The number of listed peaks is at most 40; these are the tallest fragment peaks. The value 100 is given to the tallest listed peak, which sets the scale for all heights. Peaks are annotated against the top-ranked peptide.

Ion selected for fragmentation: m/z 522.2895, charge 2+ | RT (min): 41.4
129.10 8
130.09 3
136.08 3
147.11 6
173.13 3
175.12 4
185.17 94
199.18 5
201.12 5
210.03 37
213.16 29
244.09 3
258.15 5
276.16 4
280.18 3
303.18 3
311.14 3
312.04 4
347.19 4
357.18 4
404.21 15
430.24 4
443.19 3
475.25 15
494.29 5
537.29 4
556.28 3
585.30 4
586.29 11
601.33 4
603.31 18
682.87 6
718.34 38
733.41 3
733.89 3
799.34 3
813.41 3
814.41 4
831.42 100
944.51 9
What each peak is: y1 147.11 | y2 276.16 | y3 347.19 | y4 404.21 | y5 475.25 | y6 603.31 | y7 718.34 | y8 831.42 | y9 944.51 | b2 213.16 | y1-H2O 129.10 | y1-NH3 130.09 | y2-H2O 258.15 | y6-H2O 585.30 | y6-NH3 586.29 | y8-H2O 813.41 | a2 185.17 | internal DQ 244.09 | internal LDQ 357.18
Sequence: VILDQAGAEK
Certainty: 99%
Mods: none
Precursor error: -1.4 ppm
Backbone bonds with an ion: 9 of 9
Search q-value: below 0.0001
Taxon: Mycobacterium tuberculosis
Precursor neutral mass: 1042.564 Da
Order not fixed by the main ion series: none

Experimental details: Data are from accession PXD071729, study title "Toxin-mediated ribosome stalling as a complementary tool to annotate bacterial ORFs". Source organism: Mycobacterium tuberculosis H37Rv. Protein cleavage by trypsin. What were the spectra measured on? Orbitrap Eclipse.